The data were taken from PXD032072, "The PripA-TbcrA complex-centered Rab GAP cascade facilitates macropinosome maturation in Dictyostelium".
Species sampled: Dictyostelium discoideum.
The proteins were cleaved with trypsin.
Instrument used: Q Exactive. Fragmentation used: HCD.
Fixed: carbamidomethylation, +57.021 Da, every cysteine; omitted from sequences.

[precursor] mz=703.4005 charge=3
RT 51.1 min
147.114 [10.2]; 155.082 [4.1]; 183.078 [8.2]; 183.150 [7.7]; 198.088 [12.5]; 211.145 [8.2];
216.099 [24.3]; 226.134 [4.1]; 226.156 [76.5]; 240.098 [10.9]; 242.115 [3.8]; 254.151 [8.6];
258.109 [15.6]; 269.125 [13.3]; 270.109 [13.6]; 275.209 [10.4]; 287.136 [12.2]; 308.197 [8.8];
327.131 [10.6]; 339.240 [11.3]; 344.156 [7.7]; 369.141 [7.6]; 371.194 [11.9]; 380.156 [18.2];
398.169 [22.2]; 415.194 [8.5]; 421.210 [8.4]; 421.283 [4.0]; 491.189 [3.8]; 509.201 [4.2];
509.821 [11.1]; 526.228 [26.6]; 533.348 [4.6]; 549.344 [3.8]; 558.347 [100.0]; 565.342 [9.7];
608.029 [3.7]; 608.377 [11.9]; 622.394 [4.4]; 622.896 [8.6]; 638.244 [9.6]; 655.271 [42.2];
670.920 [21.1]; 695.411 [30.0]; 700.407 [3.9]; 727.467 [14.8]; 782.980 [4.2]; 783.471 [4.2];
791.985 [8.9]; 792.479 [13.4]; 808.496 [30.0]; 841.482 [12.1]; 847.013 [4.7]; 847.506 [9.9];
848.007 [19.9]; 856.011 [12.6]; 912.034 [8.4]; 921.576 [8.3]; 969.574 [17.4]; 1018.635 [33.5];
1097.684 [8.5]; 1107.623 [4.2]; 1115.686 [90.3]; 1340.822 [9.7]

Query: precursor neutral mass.
That works out to 2107.180 Da: (m/z − 1.00728) × 3.

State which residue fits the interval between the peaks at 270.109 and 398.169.
Subtraction gives 128.060, which matches the residue mass of glutamine (Q) (128.059).

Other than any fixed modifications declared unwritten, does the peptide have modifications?
Yes. Modification entry: cyclisation to pyroglutamate on the N-terminus.

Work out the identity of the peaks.
147.11 y1
155.08 a2
183.08 b2
183.15 int(LP-CO)
198.09 int(SQ-H2O)
211.15 int(LP)
216.10 int(SQ)
226.16 int(PK)
240.10 int(QE-H2O)
242.12 a3
258.11 int(QE)
269.13 int(ASQ-H2O)
270.11 b3
275.21 y2
287.14 int(ASQ)
308.20 int(PPI)
339.24 int(LPK)
344.16 int(SQQ)
371.19 int(QEL)
380.16 b4-H2O
398.17 b4
415.19 int(ASQQ)
421.21 int(LSGY)
421.28 int(PPIL)
509.20 b5-NH3
509.82 y9^2
526.23 b5
533.35 y4-H2O
549.34 y10-H2O^2
558.35 y10^2
608.38 y5
622.39 y11^2
638.24 b6-NH3
655.27 b6
670.92 y12^2
695.41 y6
727.47 y13^2
782.98 y14-H2O^2
783.47 y14-NH3^2
791.99 y14^2
808.50 y7
847.01 y15-H2O^2
847.51 y15-NH3^2
848.01 y15-NH3^2 13C
856.01 y15^2
921.58 y8
1018.64 y9
1097.68 y10-H2O
1115.69 y10

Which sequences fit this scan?
[Gln->pyro-Glu]-QASQQELPKPPILSGYLKK
Probability correct: 99%

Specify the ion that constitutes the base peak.
m/z 558.347: y10^2, the last 10 residues (PPILSGYLKK), charge 2+.